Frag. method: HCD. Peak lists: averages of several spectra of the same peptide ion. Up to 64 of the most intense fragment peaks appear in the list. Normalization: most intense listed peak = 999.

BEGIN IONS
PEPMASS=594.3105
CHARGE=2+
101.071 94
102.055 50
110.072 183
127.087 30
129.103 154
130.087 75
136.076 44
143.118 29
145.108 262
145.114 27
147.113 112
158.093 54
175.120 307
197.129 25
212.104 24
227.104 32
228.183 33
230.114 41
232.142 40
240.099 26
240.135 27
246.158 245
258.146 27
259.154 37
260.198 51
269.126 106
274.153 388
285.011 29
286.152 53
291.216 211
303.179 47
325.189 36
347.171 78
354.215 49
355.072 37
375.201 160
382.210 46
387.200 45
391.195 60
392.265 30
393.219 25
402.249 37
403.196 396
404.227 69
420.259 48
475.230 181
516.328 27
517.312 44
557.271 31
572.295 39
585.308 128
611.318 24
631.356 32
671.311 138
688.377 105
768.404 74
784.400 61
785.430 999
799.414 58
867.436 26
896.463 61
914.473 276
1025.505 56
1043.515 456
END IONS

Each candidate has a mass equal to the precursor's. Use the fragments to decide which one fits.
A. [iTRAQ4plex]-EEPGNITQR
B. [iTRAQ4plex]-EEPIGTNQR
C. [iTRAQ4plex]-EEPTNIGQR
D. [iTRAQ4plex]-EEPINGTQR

A

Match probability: 0.99
Peak annotations:
785.430  y7
403.196  b2
274.153  b1
175.120  y1
914.473  y8
145.108  tag ion
246.158  a1
375.201  a2
671.311  b5
585.308  prec-18^2
269.126  int. PGN
688.377  y6
101.071  immonium Q
768.404  y7-17
404.227  y3
896.463  y8-18
784.400  b6
158.093  y1-17
286.152  y2-17
102.055  immonium E
303.179  y2
382.210  int. PGNI
387.200  y3-17
517.312  y4
230.114  int. TQ
227.104  int. EP
631.356  y5
557.271  b4
867.436  b7-18
393.219  y7^2
611.318  int. PGNITQ
212.104  int. TQ-18